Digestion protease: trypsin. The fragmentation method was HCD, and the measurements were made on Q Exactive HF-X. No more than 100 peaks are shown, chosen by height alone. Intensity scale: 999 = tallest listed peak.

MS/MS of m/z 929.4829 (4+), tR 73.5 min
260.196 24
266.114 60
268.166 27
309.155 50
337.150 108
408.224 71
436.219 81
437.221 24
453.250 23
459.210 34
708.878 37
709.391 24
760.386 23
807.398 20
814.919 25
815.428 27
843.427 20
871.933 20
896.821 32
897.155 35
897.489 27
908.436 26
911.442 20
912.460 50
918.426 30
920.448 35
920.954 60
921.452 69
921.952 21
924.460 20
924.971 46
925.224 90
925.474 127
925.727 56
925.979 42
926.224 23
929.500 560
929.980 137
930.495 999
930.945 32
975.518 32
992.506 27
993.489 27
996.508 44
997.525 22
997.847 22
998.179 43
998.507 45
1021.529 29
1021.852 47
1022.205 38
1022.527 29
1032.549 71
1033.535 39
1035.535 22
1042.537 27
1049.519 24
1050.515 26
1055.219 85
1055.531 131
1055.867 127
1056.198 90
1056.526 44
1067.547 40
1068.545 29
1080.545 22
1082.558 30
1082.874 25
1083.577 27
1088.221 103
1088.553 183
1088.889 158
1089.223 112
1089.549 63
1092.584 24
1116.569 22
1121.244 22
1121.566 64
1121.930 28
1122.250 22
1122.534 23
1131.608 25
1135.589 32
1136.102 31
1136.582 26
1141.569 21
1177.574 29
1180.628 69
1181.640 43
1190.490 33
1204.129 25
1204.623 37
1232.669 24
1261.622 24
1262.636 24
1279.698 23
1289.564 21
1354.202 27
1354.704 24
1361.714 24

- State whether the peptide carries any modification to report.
  No, nothing to report.

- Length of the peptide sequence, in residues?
  36 amino acid residues.

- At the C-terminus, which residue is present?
  That is lysine (K).

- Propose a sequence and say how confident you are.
  1. QGPAVVTAGDIALDHSVEIVNPDHVIAHVNEGAELK - 99%

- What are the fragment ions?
  1088.553 (y31^3 M+1) | 1088.889 (y31^3 M+2) | 925.474 (parent-NH3^4 M+1) | 1089.223 (y31^3 M+3) | 337.150 (b4-NH3) | 1088.221 (y31^3) | 925.224 (parent-NH3^4) | 1055.219 (y30^3) | 436.219 (b5-NH3) | 1180.628 (y11) | 266.114 (b3-NH3) | 925.727 (parent-NH3^4 M+2) | 912.460 (y17-H2O^2) | 924.971 (parent-H2O^4) | 998.507 (y28^3 M+2) | 996.508 (y9) | 1181.640 (y11 M+1) | 998.179 (y28^3 M+1) | 925.979 (parent-NH3^4 M+3) | 1067.547 (y10) | 1033.535 (y19-H2O^2) | 1204.623 (y22^2 M+1) | 708.878 (y13^2) | 1135.589 (y21^2) | 1021.529 (y29^3) | 1068.545 (y10 M+1) | 1083.577 (b22-H2O^2) | 268.166 (int. PAV) | 1042.537 (y19^2) | 992.506 (b11-NH3) | 1050.515 (y10-NH3) | 814.919 (y15^2) | 1204.129 (y22^2) | 260.196 (y2) | 437.221 (b5-NH3 M+1) | 1261.622 (y23^2) | 1049.519 (y10-H2O) | 1092.584 (b22^2) | 760.386 (y7) | 1279.698 (y12) | 453.250 (b5) | 1080.545 (b12) | 997.847 (y28^3) | 1035.535 (b21-NH3^2) | 1121.244 (y32^3) | 1141.569 (b23-NH3^2) | 871.933 (y16^2)

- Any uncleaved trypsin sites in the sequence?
  No.

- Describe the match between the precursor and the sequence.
  The mass error is +0.3 ppm, as the calculated m/z is 929.4826.

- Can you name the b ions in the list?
  b5, b12 and b22.